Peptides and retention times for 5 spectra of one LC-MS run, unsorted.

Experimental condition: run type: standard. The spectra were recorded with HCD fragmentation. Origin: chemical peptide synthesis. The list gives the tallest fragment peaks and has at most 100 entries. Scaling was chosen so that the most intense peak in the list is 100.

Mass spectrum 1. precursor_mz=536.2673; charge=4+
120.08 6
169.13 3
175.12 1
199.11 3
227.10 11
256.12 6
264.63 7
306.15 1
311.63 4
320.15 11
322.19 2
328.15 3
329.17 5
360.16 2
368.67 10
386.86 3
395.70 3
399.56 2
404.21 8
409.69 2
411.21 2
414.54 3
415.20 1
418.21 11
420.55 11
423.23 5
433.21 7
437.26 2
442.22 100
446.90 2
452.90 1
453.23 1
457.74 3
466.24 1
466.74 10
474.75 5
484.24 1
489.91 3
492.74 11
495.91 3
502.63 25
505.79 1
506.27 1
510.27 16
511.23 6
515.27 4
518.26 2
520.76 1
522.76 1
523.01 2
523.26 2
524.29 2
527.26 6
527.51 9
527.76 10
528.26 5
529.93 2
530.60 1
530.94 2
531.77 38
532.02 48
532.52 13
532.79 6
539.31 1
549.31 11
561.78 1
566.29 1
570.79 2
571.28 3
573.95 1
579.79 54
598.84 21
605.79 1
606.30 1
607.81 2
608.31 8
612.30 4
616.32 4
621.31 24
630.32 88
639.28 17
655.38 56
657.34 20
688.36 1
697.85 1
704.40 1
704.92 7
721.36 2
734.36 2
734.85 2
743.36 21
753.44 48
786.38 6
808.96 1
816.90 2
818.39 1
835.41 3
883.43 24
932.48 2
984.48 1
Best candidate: KRPTSTSSSPETPEFSTFR (prob. 99%)
Assignments: 120.08 is imm. F; 175.12 is y1; 199.11 is int PT; 227.10 is int PE; 322.19 is y2; 328.15 is int PET; 329.17 is y5^2+; 386.86 is b11^3+; 420.55 is b12^3+; 423.23 is y3; 433.21 is y7-H2O^2+; 442.22 is y7^2+; 452.90 is b13^3+; 453.23 is b13^3+ isotope; 457.74 is b9-H2O^2+; 466.74 is b9^2+; 492.74 is y8^2+; 495.91 is b14^3+; 510.27 is y4; 515.27 is b10^2+; 531.77 is precursor-H2O^4+; 532.02 is precursor-NH3^4+; 570.79 is b11-H2O^2+; 571.28 is b11-NH3^2+; 573.95 is b16^3+; 579.79 is b11^2+; 605.79 is y10^2+; 621.31 is b12-H2O^2+; 630.32 is b12^2+; 657.34 is y5; 734.36 is b14-H2O^2+; 734.85 is b14-NH3^2+; 743.36 is b14^2+; 786.38 is y6; 816.90 is b15^2+; 883.43 is y7; 932.48 is b9; 984.48 is y8
RT (min): 27.4

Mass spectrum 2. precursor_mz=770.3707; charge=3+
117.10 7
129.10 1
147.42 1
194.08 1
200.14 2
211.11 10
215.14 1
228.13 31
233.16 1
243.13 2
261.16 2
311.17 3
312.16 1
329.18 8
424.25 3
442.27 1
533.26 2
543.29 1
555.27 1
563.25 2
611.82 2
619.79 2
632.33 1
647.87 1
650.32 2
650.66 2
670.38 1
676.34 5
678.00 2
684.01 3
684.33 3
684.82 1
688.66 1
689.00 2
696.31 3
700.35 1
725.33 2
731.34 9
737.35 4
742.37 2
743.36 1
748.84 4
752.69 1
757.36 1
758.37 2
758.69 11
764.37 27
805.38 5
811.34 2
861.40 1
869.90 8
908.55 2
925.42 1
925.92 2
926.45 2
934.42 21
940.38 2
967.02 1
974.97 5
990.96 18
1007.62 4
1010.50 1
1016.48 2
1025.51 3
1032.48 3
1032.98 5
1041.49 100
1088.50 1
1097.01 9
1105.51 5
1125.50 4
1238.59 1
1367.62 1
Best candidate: VQTLEELEELGKEDC[Carbamidomethyl]FQNK (prob. 99%)
Assignments: 129.10 is y1-H2O; 200.14 is a2; 211.11 is b2-NH3; 215.14 is int TL; 228.13 is b2; 243.13 is int LE; 261.16 is y2; 311.17 is b3-H2O; 312.16 is b3-NH3; 329.18 is b3; 424.25 is b4-H2O; 442.27 is b4; 563.25 is y9^2+; 619.79 is y10^2+; 696.31 is y5; 700.35 is b6; 737.35 is y18^3+; 748.84 is y12^2+; 764.37 is precursor-H2O^3+; 805.38 is y13^2+; 811.34 is y6; 869.90 is y14^2+; 925.42 is y15-H2O^2+; 925.92 is y15-NH3^2+; 934.42 is y15^2+; 940.38 is y7; 990.96 is y16^2+; 1032.48 is y17-H2O^2+; 1032.98 is y17-NH3^2+; 1041.49 is y17^2+; 1097.01 is y18-NH3^2+; 1105.51 is y18^2+; 1125.50 is y9; 1238.59 is y10; 1367.62 is y11
RT (min): 41.8

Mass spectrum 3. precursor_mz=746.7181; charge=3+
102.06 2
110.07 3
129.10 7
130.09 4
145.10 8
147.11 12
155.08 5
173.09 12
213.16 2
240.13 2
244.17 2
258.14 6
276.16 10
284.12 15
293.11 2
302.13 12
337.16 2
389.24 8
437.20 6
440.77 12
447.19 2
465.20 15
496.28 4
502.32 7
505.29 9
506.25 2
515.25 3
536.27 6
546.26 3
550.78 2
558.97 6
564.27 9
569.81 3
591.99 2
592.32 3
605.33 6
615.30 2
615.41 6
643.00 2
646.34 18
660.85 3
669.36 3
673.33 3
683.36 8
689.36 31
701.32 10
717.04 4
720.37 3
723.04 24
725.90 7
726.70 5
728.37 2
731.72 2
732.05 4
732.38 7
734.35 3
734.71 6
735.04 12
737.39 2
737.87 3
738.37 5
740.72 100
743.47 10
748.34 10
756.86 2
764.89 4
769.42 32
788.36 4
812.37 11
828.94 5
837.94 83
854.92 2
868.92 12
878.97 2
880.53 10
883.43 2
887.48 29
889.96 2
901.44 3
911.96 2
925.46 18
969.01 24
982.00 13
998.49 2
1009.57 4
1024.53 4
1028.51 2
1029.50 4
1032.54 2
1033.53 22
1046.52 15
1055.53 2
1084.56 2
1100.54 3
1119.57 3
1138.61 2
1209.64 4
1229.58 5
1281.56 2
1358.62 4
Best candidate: ATEYVHSLQAEEHQLLLEK (prob. 99%)
Assignments: 102.06 is imm. E; 110.07 is imm. H; 129.10 is y1-H2O; 130.09 is y1-NH3; 145.10 is a2; 147.11 is y1; 155.08 is b2-H2O; 173.09 is b2; 258.14 is y2-H2O; 276.16 is y2; 284.12 is b3-H2O; 293.11 is int EY; 302.13 is b3; 389.24 is y3; 437.20 is a4; 440.77 is y7^2+; 447.19 is b4-H2O; 465.20 is b4; 496.28 is y8-H2O^2+; 502.32 is y4; 505.29 is y8^2+; 506.25 is b9-H2O^2+; 515.25 is b9^2+; 536.27 is a5; 546.26 is b5-H2O; 550.78 is b10^2+; 564.27 is b5; 569.81 is y9^2+; 605.33 is y10^2+; 615.30 is b11^2+; 615.41 is y5; 646.34 is y16^3+; 660.85 is y11-NH3^2+; 669.36 is y11^2+; 673.33 is a6; 689.36 is y17^3+; 701.32 is b6; 723.04 is y18^3+; 725.90 is y12^2+; 740.72 is precursor-H2O^3+; 743.47 is y6; 748.34 is b13^2+; 769.42 is y13^2+; 788.36 is b7; 812.37 is b14^2+; 828.94 is y14-H2O^2+; 837.94 is y14^2+; 868.92 is b15^2+; 878.97 is y15-NH3^2+; 880.53 is y7; 883.43 is b8-H2O; 887.48 is y15^2+; 901.44 is b8; 925.46 is b16^2+; 969.01 is y16^2+; 982.00 is b17^2+; 1009.57 is y8; 1024.53 is y17-H2O^2+; 1029.50 is b9; 1033.53 is y17^2+; 1046.52 is b18^2+; 1100.54 is b10; 1119.57 is precursor^2+; 1138.61 is y9; 1209.64 is y10; 1229.58 is b11; 1358.62 is b12
RT (min): 37.1

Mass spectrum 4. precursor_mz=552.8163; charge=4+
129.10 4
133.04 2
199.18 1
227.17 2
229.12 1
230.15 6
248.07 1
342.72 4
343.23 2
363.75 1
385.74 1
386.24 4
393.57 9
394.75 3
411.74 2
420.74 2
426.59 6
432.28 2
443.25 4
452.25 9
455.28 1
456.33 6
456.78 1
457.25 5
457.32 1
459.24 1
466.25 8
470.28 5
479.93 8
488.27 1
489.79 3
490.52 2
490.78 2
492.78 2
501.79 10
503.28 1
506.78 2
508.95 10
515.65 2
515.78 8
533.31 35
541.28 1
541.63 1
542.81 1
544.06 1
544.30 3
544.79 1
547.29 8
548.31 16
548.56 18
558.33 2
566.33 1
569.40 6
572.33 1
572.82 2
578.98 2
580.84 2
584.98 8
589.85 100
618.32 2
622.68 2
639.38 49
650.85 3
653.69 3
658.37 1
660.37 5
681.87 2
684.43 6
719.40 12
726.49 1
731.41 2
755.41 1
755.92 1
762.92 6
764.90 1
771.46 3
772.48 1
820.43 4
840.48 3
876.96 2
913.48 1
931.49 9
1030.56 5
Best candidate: TKLLLDSC[Carbamidomethyl]VISDHPKIQIK (prob. 99%)
Assignments: 129.10 is y1-H2O; 133.04 is imm. C(cam); 199.18 is int LL-CO; 227.17 is int LL; 229.12 is int LD; 230.15 is b2; 248.07 is int SC[Carbamidomethyl]; 342.72 is b6^2+; 363.75 is y6^2+; 386.24 is b7^2+; 393.57 is y10^3+; 426.59 is y11^3+; 432.28 is y7^2+; 455.28 is int LLLD; 457.25 is b8-H2O^2+; 466.25 is b8^2+; 479.93 is y12^3+; 489.79 is y8^2+; 506.78 is b9-H2O^2+; 508.95 is y13^3+; 515.78 is b9^2+; 533.31 is y9^2+; 547.29 is y14^3+; 548.31 is precursor-H2O^4+; 548.56 is precursor-NH3^4+; 569.40 is b5; 572.33 is b10^2+; 580.84 is y10-H2O^2+; 584.98 is y15^3+; 589.85 is y10^2+; 622.68 is y16^3+; 639.38 is y11^2+; 660.37 is y17^3+; 684.43 is b6; 719.40 is y12^2+; 726.49 is y6; 762.92 is y13^2+; 771.46 is b7; 820.43 is y14^2+; 876.96 is y15^2+; 913.48 is b8-H2O; 931.49 is b8; 1030.56 is b9
RT (min): 36.2

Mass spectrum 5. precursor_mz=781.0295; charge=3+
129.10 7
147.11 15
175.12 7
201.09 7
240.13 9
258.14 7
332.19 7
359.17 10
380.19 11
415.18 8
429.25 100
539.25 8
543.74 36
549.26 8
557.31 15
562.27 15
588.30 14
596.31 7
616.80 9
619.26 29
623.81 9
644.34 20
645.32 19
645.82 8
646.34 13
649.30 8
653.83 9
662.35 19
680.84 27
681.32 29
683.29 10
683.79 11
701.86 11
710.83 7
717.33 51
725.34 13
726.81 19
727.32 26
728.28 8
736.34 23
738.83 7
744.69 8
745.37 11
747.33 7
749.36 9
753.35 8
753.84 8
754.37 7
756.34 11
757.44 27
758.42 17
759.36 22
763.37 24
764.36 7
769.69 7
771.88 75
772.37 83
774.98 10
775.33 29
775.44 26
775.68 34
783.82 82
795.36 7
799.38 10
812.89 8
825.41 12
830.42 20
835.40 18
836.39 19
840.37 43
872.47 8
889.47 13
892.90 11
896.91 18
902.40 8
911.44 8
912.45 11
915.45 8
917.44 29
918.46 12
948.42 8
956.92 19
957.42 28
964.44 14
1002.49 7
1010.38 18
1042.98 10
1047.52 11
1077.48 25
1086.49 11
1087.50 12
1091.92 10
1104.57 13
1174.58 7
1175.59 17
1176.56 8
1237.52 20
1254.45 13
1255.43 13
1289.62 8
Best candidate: EKQYLINSQC[Carbamidomethyl]C[Carbamidomethyl]SLC[Carbamidomethyl]QPGQK (prob. 99%)
Assignments: 129.10 is y1-H2O; 147.11 is y1; 240.13 is b2-H2O; 258.14 is b2; 332.19 is y3; 359.17 is y6^2+; 429.25 is y4; 539.25 is y9^2+; 549.26 is b4; 557.31 is y5; 619.26 is y10^2+; 623.81 is b10-H2O^2+; 644.34 is b5-H2O; 645.32 is b5-NH3; 662.35 is b5; 683.29 is y11^2+; 683.79 is y11^2+ isotope; 717.33 is y6; 726.81 is y12^2+; 747.33 is b12-H2O^2+; 756.34 is b12^2+; 758.42 is b6-NH3; 775.33 is y13-NH3^2+; 775.44 is b6; 783.82 is y13^2+; 812.89 is b13^2+; 830.42 is y7; 840.37 is y14^2+; 872.47 is b7-NH3; 889.47 is b7; 892.90 is b14^2+; 896.91 is y15^2+; 917.44 is y8; 948.42 is b15-NH3^2+; 956.92 is b15^2+; 957.42 is b15^2+ isotope; 1077.48 is y9; 1104.57 is b9; 1237.52 is y10
RT (min): 27.4